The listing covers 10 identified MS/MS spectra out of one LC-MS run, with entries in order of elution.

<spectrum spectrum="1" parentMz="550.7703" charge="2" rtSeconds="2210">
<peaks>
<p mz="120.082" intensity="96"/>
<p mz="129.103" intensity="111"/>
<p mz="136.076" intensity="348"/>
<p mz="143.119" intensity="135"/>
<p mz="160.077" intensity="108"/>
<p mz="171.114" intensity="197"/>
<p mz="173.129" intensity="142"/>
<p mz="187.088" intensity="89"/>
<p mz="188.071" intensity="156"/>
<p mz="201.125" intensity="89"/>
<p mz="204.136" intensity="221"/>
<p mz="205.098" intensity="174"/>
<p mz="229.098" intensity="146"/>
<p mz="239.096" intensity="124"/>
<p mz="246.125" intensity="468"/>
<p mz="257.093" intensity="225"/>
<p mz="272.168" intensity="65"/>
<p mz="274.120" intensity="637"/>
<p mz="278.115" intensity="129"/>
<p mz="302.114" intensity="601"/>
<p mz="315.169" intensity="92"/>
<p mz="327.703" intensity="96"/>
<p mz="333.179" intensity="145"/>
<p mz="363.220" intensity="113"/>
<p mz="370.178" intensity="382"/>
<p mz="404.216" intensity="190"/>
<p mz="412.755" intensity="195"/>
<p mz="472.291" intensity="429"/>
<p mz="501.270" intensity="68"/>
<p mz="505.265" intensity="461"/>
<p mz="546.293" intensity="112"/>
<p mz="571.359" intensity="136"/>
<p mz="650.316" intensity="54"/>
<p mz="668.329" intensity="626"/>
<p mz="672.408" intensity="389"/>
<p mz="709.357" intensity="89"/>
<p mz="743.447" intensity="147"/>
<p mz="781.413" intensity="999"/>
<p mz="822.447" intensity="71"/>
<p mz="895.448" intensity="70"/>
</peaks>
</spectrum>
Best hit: [+42.0106]-YNLYTAEGK
ID confidence: confident
Calculated mass: 1099.5186 Da
Precursor mass error: +6.8 ppm
Bond coverage: 7 of 8
From protein: Activating signal cointegrator 1 complex subunit 1 (ASCC1, Q8N9N2)
Ions assigned: 129.10 y1-H2O, 136.08 immonium Y, 204.14 y2, 302.11 b2-H2O, 315.17 y3-H2O, 333.18 y3, 404.22 y4, 505.27 y5, 650.32 y6-H2O, 668.33 y6, 781.41 y7, 895.45 y8

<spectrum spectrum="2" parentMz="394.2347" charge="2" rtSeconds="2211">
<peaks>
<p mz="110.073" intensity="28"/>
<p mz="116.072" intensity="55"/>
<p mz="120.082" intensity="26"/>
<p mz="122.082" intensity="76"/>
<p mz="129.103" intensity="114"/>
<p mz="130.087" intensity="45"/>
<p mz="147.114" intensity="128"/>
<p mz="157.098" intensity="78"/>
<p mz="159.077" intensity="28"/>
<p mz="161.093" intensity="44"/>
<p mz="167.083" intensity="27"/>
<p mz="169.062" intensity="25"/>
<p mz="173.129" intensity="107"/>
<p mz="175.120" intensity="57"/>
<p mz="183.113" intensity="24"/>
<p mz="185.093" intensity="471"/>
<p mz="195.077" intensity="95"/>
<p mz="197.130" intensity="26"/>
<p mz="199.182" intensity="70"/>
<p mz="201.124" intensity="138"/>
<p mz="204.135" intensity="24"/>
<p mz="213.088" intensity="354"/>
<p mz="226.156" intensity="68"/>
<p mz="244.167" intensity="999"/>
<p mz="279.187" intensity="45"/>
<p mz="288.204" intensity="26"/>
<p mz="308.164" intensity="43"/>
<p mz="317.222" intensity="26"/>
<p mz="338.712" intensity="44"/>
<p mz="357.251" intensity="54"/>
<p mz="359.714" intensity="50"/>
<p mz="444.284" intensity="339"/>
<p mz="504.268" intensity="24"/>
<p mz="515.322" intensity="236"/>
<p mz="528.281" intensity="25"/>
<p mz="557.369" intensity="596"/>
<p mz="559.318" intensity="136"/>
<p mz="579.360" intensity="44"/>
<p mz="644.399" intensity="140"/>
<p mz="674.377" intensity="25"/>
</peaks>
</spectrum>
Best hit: [+42.0106]-TSISIPK
ID confidence: confident
Calculated mass: 786.4487 Da
Precursor mass error: +7.8 ppm
Bond coverage: 6 of 6
From protein: Activating signal cointegrator 1 complex subunit 1 (ASCC1, Q8N9N2)
Ions assigned: 116.07 a1, 129.10 y1-H2O, 130.09 y1-NH3, 147.11 y1, 173.13 internal SI-CO, 183.11 internal SI-H2O, 201.12 internal SI, 213.09 b2-H2O, 226.16 y2-H2O, 244.17 y2, 279.19 y5++, 357.25 y3, 444.28 y4, 557.37 y5, 644.40 y6

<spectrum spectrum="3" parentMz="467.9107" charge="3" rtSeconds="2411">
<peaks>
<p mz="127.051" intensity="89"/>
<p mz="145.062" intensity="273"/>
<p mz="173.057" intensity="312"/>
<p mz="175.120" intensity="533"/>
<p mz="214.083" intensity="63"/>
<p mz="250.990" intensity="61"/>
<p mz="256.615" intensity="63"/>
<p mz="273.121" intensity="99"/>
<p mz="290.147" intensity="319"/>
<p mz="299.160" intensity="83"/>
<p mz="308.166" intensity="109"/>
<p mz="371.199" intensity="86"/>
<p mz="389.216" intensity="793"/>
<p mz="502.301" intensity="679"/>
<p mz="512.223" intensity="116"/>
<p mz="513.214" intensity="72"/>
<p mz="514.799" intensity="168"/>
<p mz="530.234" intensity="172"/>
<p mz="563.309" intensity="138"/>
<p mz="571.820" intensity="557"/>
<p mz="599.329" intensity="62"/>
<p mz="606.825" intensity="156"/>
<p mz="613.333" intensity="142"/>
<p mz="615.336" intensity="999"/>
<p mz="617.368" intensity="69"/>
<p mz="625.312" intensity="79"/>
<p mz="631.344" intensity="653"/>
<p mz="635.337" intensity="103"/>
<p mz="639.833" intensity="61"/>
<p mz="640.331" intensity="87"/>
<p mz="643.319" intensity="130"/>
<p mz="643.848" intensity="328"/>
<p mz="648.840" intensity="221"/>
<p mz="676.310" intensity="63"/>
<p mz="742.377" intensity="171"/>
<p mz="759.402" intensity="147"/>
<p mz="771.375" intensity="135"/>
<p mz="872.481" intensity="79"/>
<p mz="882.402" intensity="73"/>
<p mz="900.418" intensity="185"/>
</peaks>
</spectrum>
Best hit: DGSNRLQELVDR
ID confidence: confident
Calculated mass: 1400.7008 Da
Precursor mass error: +6.7 ppm
Bond coverage: 11 of 11
From protein: Activating signal cointegrator 1 complex subunit 1 (ASCC1, Q8N9N2)
Ions assigned: 145.06 a2, 173.06 b2, 175.12 y1, 256.62 b5-H2O++, 273.12 y2-NH3, 290.15 y2, 389.22 y3, 502.30 y4, 512.22 b5-H2O, 514.80 y8++, 530.23 b5, 563.31 y9-NH3++, 571.82 y9++, 606.83 y10-NH3++, 613.33 y5-H2O, 615.34 y10++, 625.31 b6-H2O, 631.34 y5, 635.34 y11-NH3++, 643.32 b6, 643.85 y11++, 742.38 y6-NH3, 759.40 y6, 771.38 b7, 872.48 y7, 900.42 b8

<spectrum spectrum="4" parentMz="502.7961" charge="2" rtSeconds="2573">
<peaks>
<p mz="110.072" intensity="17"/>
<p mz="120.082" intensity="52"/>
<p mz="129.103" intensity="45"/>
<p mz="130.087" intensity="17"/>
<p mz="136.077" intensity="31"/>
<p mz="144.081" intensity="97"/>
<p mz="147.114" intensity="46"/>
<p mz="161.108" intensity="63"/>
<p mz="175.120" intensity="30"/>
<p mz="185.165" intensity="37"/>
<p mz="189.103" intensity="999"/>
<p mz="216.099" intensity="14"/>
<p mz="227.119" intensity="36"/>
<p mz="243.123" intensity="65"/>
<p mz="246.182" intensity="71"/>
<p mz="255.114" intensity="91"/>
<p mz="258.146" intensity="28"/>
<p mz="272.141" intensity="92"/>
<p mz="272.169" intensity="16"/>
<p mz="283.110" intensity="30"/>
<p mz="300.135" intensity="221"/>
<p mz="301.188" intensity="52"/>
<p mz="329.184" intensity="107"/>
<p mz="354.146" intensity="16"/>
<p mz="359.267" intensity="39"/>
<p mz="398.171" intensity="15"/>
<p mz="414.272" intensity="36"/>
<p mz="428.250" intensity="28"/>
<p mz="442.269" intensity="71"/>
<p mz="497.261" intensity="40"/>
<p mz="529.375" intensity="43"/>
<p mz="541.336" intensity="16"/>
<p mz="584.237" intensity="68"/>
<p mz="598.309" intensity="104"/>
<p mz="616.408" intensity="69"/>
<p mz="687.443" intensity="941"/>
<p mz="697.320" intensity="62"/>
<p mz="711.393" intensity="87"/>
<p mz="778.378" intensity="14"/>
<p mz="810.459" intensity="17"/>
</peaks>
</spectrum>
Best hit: [+42.0106]-FQASGLIVK
ID confidence: confident
Calculated mass: 1003.5702 Da
Precursor mass error: +7.4 ppm
Bond coverage: 6 of 8
From protein: Activating signal cointegrator 1 complex subunit 1 (ASCC1, Q8N9N2)
Ions assigned: 120.08 immonium F, 129.10 y1-H2O, 130.09 y1-NH3, 147.11 y1, 216.10 internal ASG, 246.18 y2, 258.15 internal SGL, 300.14 b2-H2O, 329.18 internal ASGL, 359.27 y3, 529.38 y5, 616.41 y6, 687.44 y7

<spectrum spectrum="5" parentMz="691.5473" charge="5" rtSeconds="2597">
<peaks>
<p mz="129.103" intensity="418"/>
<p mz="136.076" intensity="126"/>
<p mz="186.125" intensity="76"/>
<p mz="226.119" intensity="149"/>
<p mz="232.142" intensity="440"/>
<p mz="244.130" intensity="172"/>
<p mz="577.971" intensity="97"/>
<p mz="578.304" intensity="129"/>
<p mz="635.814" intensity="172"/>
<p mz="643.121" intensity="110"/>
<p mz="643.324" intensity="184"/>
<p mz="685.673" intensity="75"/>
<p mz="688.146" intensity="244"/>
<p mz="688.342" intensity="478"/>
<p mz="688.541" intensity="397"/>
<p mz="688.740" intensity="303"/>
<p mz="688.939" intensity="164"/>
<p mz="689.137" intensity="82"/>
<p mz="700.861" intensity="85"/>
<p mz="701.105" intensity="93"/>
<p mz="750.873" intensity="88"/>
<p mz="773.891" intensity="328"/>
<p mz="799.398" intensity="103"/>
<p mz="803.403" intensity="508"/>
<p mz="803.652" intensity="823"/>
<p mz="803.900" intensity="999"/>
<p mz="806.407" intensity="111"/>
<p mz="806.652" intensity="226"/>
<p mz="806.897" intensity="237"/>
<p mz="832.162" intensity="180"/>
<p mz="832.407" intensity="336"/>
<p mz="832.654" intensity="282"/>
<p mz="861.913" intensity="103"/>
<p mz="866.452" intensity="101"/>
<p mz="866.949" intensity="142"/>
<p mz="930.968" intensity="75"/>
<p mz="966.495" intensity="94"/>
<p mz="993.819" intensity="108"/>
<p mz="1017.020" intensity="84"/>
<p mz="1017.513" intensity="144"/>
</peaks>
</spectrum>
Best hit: KDPNAEGRYNLYTAEGKYIFKERESFDGR
ID confidence: probable
Calculated mass: 3452.6749 Da
Precursor mass error: +7.3 ppm
Bond coverage: 8 of 28
From protein: Activating signal cointegrator 1 complex subunit 1 (ASCC1, Q8N9N2)
Ions assigned: 136.08 immonium Y, 226.12 b2-H2O, 232.14 y2, 244.13 b2, 577.97 y14+++, 578.30 y14+++ M+1, 635.81 y10++, 688.15 precursor-NH3^5, 688.34 precursor-NH3^5 M+1, 688.54 precursor-NH3^5 M+2, 688.74 precursor-NH3^5 M+3, 773.89 y12++, 861.91 b15++, 866.45 y14++, 866.95 y14++ M+1, 930.97 y15++, 966.50 y16++, 1017.02 y17++, 1017.51 y17++ M+1

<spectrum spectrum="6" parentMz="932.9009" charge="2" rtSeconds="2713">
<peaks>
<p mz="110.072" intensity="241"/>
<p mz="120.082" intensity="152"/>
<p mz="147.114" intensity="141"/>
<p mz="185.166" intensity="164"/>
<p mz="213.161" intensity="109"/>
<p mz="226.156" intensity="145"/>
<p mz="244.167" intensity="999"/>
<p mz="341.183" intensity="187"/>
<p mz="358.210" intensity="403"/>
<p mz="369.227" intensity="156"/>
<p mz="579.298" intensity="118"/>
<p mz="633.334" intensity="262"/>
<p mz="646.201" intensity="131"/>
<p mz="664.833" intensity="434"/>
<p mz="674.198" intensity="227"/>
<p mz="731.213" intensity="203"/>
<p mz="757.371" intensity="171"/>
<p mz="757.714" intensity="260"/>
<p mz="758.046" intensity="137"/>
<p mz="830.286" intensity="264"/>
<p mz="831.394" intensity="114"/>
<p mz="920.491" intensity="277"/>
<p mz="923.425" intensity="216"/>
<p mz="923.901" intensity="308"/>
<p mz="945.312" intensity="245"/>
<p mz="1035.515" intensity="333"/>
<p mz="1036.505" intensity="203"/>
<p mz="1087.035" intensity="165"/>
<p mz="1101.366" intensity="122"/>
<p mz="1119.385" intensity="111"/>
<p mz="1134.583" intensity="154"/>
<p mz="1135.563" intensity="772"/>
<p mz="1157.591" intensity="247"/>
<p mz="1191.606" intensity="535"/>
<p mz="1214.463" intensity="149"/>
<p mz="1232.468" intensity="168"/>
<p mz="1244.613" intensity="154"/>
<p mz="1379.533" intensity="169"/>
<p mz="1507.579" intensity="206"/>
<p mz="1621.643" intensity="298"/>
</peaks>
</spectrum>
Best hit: [+43.0058]-C[+57.0215]SMDHGVDSSIFQNPK
ID confidence: probable
Calculated mass: 1863.7880 Da
Precursor mass error: -0.4 ppm
Bond coverage: 12 of 15
From protein: Activating signal cointegrator 1 complex subunit 1 (ASCC1, Q8N9N2)
Ions assigned: 110.07 immonium H, 120.08 immonium F, 147.11 y1, 226.16 y2-H2O, 244.17 y2, 341.18 y3-NH3, 358.21 y3, 633.33 y5, 664.83 y12++, 674.20 b5, 731.21 b6, 830.29 b7, 831.39 y15++, 920.49 y8, 923.90 precursor-H2O++, 945.31 b8, 1035.52 y9, 1101.37 b10-H2O, 1119.39 b10, 1134.58 y10, 1191.61 y11, 1214.46 b11-H2O, 1232.47 b11, 1379.53 b12, 1507.58 b13, 1621.64 b14

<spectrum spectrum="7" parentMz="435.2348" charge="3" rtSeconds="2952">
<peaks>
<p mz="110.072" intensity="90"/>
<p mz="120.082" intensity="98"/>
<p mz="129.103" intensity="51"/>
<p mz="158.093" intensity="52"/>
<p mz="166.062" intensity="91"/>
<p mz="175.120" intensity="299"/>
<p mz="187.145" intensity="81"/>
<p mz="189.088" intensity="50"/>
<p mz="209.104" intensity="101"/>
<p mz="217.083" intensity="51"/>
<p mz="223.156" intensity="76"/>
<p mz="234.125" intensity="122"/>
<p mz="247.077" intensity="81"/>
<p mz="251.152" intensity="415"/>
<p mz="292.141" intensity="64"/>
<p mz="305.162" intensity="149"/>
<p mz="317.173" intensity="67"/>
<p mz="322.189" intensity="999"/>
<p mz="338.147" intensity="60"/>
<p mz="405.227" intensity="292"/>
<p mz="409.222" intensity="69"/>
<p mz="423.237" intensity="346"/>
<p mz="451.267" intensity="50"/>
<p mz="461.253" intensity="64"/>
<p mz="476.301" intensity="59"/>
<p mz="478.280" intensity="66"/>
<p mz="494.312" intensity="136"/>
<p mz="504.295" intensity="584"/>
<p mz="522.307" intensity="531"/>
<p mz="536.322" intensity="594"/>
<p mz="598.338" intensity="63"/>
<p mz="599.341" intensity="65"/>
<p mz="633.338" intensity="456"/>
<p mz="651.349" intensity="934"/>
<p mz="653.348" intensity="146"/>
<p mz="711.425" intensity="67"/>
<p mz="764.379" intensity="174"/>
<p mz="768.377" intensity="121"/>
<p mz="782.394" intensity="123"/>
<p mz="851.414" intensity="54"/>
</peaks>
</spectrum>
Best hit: LHATVMN[+0.9840]TLFR
ID confidence: confident
Calculated mass: 1302.6754 Da
Precursor mass error: +5.5 ppm
Bond coverage: 7 of 10
From protein: Activating signal cointegrator 1 complex subunit 1 (ASCC1, Q8N9N2)
Ions assigned: 110.07 immonium H, 120.08 immonium F, 158.09 y1-NH3, 175.12 y1, 189.09 internal N[+0.9840]T-CO, 209.10 internal HA, 217.08 internal N[+0.9840]T, 223.16 a2, 247.08 internal MN[+0.9840], 251.15 b2, 305.16 y2-NH3, 317.17 y5-H2O++, 322.19 b3, 405.23 b4-H2O, 409.22 internal HATV, 423.24 b4, 494.31 a5, 504.30 b5-H2O, 522.31 b5, 536.32 y4, 633.34 y5-H2O, 651.35 y5, 653.35 b6, 764.38 y6-H2O, 768.38 b7, 782.39 y6, 851.41 b8-H2O

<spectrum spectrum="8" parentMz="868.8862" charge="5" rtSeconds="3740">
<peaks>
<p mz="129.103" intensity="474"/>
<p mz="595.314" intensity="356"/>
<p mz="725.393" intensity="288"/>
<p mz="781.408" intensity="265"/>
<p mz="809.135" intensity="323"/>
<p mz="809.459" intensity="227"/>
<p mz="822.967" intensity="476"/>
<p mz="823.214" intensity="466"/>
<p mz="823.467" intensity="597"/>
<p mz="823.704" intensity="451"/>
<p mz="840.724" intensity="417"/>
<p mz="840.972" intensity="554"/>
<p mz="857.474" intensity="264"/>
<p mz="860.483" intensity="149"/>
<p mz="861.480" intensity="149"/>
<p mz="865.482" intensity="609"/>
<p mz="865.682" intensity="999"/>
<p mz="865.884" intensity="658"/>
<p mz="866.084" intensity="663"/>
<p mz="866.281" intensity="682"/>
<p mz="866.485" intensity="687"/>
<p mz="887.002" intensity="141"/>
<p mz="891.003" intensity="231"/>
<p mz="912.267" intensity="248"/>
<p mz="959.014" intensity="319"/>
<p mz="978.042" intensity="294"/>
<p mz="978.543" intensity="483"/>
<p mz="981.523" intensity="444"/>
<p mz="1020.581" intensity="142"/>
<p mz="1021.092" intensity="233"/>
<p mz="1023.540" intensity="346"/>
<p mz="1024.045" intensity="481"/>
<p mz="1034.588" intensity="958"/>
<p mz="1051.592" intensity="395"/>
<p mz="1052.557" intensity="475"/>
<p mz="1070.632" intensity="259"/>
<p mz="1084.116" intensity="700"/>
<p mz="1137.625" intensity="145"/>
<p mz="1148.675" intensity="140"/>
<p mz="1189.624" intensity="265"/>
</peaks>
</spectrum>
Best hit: LQELVDRVLERFQASGLIVKEWNSVKLHATVMNTLFR
ID confidence: probable
Calculated mass: 4339.3627 Da
Precursor mass error: +7.3 ppm
Bond coverage: 9 of 36
From protein: Activating signal cointegrator 1 complex subunit 1 (ASCC1, Q8N9N2)
Ions assigned: 595.31 y10++, 725.39 y18+++, 781.41 y6, 840.97 b14-NH3++, 857.47 y15-NH3++, 865.48 precursor-NH3^5, 865.68 precursor-NH3^5 M+1, 865.88 precursor-NH3^5 M+2, 866.08 precursor-NH3^5 M+3, 959.01 y16++, 978.04 b17++, 978.54 b17++ M+1, 981.52 y8, 1023.54 y17++, 1024.05 y17++ M+1, 1034.59 b18++, 1052.56 y9, 1084.12 b19++, 1189.62 y10

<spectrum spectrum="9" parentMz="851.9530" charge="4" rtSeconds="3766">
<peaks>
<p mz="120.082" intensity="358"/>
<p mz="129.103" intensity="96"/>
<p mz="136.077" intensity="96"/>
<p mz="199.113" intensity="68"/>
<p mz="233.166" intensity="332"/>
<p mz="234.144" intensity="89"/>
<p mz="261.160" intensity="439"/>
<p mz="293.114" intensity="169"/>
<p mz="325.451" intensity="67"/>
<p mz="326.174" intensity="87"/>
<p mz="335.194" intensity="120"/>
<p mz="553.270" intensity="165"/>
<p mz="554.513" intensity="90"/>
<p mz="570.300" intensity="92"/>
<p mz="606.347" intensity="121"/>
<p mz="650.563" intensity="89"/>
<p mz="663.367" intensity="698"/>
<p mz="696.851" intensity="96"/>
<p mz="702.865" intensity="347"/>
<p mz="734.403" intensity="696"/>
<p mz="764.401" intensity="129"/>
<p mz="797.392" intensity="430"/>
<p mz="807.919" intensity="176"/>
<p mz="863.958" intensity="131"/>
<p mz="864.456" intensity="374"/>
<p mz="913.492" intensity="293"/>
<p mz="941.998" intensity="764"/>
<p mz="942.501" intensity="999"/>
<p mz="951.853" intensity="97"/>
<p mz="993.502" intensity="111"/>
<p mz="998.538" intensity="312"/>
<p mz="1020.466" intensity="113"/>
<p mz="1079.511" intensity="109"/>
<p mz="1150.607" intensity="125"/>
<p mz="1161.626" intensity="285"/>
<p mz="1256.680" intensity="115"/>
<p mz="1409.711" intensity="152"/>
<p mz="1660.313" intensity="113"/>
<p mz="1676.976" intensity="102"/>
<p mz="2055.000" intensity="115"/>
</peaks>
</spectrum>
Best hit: FLYEPFPVESSLLGVLSDHLNAEIAGGTITSK
ID confidence: probable
Calculated mass: 3403.7551 Da
Precursor mass error: +8.1 ppm
Bond coverage: 14 of 31
From protein: Activating signal cointegrator 1 complex subunit 3 (ASCC3, Q8N3C0)
Ions assigned: 120.08 immonium F, 129.10 y1-H2O, 136.08 immonium Y, 233.17 a2, 234.14 y2, 261.16 b2, 293.11 internal YE, 326.17 internal PVE, 335.19 y3, 553.27 b4, 606.35 y6, 663.37 y7, 734.40 y8, 797.39 b6, 863.96 y17++, 913.49 y18++, 942.00 y19++, 942.50 y19++ M+1, 993.50 b8, 998.54 y20++, 1161.63 y12, 1256.68 y13-H2O, 1409.71 b12

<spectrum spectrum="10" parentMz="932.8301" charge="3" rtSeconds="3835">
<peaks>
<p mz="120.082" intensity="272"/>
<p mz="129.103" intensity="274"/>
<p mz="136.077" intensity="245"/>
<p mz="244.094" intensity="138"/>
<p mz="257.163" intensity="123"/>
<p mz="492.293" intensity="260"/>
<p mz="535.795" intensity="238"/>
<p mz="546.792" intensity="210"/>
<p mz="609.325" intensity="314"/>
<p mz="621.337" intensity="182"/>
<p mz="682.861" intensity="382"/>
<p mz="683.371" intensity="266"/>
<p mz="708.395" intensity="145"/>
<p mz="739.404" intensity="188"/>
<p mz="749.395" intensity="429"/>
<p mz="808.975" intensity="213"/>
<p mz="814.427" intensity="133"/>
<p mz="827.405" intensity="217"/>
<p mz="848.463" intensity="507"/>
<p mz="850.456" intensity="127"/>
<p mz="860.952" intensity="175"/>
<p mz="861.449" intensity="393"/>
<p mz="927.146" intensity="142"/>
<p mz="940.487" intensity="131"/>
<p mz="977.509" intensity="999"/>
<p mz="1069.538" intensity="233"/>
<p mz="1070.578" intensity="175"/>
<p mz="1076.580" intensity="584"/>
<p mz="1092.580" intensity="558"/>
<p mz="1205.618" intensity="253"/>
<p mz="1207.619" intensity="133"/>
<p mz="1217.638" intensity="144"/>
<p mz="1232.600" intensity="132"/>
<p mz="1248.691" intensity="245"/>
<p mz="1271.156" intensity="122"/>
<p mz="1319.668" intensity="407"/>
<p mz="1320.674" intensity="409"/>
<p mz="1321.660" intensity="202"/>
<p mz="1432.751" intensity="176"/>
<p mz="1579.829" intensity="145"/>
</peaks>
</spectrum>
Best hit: KQPFTHFLAFFLNEVEVQEGFLR
ID confidence: confident
Calculated mass: 2795.4435 Da
Precursor mass error: +8.9 ppm
Bond coverage: 12 of 22
From protein: Activating signal cointegrator 1 complex subunit 1 (ASCC1, Q8N9N2)
Ions assigned: 120.08 immonium F, 244.09 internal NE, 257.16 b2, 492.29 y4, 535.80 b9++, 609.33 b10++, 621.34 y5, 682.86 b11++, 739.40 b12++, 749.40 y6, 848.46 y7, 860.95 b14++, 927.15 precursor-NH3+++, 977.51 y8, 1070.58 b9, 1076.58 y9, 1205.62 y10, 1217.64 b10, 1319.67 y11, 1320.67 y11 M+1, 1432.75 y12, 1579.83 y13

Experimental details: Sample: Homo sapiens. The peptides come from proteins digested with trypsin. The technique used to fragment the peptides was HCD.